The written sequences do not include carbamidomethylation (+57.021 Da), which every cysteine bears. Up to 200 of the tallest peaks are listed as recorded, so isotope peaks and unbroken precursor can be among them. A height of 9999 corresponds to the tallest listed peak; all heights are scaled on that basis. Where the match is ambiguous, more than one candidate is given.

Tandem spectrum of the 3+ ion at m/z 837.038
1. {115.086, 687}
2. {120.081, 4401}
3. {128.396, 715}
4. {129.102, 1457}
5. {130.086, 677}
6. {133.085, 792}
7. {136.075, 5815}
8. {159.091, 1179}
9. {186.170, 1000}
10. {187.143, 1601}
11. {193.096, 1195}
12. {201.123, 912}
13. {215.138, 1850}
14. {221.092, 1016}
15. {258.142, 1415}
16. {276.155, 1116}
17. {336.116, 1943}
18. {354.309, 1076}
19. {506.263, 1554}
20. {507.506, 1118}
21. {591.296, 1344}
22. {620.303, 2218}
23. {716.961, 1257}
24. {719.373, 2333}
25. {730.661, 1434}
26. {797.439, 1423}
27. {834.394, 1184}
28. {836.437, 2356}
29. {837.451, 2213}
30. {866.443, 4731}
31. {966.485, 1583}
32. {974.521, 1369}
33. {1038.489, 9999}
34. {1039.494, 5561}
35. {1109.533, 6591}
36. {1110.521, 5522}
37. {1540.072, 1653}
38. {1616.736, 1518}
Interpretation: IMQSSSEVGYDAMAGDFVNMVEK via the M+1 peak, probability 0.85 or other, probability 0.15
Modifications: none
Formula: C106H166N26O38S3
Bond coverage: 7 of 22
Protein's organism: Homo sapiens
Observed mass: 2508.092 Da (M+1 peak)
Stretches of unproven order: I1-M13, G15-D16, M20-V21, E22-K23
Explained peaks:
120.081,F immonium
129.102,y1-H2O
130.086,y1-NH3
136.075,Y immonium
193.096,internal GY-CO
221.092,internal GY
258.142,y2-H2O
276.155,y2
336.116,internal GYD
506.263,y4
620.303,y5
719.373,y6
866.443,y7
1038.489,y9
1039.494,y9 M+1
1109.533,y10

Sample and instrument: The sample is from Homo sapiens. Proteolysis was carried out with trypsin. The fragments were produced by HCD.